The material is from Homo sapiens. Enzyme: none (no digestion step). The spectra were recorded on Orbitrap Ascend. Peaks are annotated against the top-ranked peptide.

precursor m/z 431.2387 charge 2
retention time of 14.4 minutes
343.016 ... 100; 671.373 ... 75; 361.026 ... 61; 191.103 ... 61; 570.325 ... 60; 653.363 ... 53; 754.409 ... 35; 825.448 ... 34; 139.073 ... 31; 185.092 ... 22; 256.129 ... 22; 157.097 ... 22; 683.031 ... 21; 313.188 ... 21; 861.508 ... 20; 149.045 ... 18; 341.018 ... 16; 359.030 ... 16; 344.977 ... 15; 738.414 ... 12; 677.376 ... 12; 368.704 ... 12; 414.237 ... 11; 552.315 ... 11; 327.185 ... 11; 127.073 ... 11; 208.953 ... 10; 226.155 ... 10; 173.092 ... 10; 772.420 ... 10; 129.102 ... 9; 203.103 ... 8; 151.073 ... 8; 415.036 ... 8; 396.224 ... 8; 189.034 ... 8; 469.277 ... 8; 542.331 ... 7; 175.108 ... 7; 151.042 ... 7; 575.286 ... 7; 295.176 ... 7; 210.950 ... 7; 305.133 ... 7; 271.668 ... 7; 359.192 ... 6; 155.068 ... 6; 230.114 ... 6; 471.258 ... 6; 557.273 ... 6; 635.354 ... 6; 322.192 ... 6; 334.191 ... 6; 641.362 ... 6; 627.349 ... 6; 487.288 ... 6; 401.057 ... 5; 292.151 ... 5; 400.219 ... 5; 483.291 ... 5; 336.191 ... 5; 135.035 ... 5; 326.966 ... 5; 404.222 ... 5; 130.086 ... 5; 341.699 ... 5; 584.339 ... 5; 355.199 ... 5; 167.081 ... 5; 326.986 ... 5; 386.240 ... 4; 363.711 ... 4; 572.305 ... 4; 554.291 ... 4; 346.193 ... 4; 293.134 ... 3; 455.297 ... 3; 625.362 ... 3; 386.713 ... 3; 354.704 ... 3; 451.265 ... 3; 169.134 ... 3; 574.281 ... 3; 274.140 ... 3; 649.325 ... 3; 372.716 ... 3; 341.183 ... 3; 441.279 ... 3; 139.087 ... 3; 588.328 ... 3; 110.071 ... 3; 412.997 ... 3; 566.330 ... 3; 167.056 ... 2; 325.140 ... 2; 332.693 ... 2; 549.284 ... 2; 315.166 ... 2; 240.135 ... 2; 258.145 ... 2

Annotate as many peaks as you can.
191.10: y2+, 292.15: y3+, 549.28: y6+, 677.38: y7+, 185.09: b2+, 313.19: b3+, 414.24: b4+, 471.26: b5+, 570.33: b6+, 671.37: b7+, 336.19: b7++, 772.42: b8+, 386.71: b8++, 173.09: y2-H2O+, 274.14: y3-H2O+, 167.08: b2-H2O+, 295.18: b3-H2O+, 396.22: b4-H2O+, 552.32: b6-H2O+, 653.36: b7-H2O+, 327.19: b7-H2O++, 754.41: b8-H2O+, 157.10: a2+, 386.24: a4+, 542.33: a6+, 240.14: internal TGV-H2O, 258.15: internal TGV, 359.19: internal TGVT, 483.29: internal PKTGV, 584.34: internal PKTGVT

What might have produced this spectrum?
SPKTGVTTA (99%)

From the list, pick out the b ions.
b2, b3, b4, b5, b6, b7 and b8.

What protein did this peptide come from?
Palladin (PALLD, Q8WX93), residues 401 to 409.